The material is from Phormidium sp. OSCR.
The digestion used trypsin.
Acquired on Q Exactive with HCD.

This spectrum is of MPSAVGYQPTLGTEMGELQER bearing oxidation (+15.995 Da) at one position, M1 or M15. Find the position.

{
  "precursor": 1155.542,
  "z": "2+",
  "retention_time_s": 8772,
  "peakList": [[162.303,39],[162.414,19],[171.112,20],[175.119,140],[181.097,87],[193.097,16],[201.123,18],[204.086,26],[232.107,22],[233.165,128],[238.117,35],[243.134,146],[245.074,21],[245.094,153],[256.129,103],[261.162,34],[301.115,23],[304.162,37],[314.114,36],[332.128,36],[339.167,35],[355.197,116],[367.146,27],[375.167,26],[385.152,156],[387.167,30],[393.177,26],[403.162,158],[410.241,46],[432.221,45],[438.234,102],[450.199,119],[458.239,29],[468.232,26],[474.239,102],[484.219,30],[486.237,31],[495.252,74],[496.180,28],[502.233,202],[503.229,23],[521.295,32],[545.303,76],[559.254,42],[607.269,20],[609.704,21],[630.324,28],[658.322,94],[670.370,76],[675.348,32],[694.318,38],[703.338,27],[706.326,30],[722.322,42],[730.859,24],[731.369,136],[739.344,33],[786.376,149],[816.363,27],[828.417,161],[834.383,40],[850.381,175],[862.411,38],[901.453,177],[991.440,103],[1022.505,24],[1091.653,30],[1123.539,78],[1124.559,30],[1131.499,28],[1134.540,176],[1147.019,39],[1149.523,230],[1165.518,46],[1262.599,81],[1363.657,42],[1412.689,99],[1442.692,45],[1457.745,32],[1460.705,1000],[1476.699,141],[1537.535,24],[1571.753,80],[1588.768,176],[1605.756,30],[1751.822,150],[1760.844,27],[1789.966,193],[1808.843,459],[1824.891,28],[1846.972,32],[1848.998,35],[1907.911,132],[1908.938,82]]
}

With the modification on M1 there is a fit to y10 at 1149.523, y13 at 1460.705 and y16 at 1808.843; with it on M15 there is not. The site is M1, that is, M[Oxidation]PSAVGYQPTLGTEMGELQER.

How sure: 99%
Peak labels: internal AV 171.11; y1 175.12; b2-CH4SO 181.10; internal PSA-H2O 238.12; internal EL 243.13; b2 245.09; internal PSA 256.13; y2 304.16; b3-H2O 314.11; b3 332.13; b4-CH4SO 339.17; internal PSAV 355.20; a4 375.17; b4-H2O 385.15; b4 403.16; y3 432.22; b5-CH4SO 438.23; a5 474.24; b5-H2O 484.22; b5 502.23; y4 545.30; b6 559.25; b7-CH4SO 658.32; a7 694.32; b7 722.32; y13^2 730.86; y6 731.37; y14-NH3^2 786.38; b8 850.38; y7 862.41; y8 991.44; parent-CH4SO^2 1123.54; y10-H2O 1131.50; parent-NH3^2 1147.02; y10 1149.52; y11 1262.60; y12 1363.66; y13-H2O 1442.69; y13 1460.71; y14-NH3 1571.75; y14 1588.77; y15 1751.82; y16 1808.84; y17 1907.91